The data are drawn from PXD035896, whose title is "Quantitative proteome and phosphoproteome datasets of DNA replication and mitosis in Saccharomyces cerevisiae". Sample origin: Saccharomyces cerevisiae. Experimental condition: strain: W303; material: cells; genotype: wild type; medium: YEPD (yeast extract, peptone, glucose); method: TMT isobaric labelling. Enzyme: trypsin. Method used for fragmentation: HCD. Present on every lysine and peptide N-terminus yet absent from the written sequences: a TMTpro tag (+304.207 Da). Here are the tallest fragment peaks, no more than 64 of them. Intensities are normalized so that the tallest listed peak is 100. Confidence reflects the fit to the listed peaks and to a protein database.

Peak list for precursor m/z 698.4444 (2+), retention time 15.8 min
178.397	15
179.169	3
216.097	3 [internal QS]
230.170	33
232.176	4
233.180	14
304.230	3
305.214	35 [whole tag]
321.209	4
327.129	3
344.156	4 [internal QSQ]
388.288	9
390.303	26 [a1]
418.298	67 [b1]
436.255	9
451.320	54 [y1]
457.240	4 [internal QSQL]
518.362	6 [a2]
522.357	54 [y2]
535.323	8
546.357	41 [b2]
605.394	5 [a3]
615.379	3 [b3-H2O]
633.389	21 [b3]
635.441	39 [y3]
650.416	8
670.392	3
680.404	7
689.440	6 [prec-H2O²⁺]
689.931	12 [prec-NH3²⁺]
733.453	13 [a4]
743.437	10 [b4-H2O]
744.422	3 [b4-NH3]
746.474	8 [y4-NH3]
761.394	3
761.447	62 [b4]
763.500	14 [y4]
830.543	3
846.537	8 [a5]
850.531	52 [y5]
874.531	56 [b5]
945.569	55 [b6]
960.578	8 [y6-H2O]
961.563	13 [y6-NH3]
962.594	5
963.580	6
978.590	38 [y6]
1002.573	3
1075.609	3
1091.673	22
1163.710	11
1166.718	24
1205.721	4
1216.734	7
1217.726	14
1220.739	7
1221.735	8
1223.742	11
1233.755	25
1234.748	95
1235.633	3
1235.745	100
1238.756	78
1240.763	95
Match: LQSQLAK (99%)
Mods: only the fixed ones | Molecular formula: C50[13C]14H112N12[15N]4O17 | Calculated monoisotopic mass: 1394.8742 Da | Precursor error: +0.0 ppm | Matched intensity: 53% | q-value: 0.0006 | Protein match: Nascent polypeptide-associated complex subunit beta-1 (EGD1, Q02642) | Protein's organism: Saccharomyces cerevisiae | Neutral mass: 1394.874 Da | Order taken from the database: none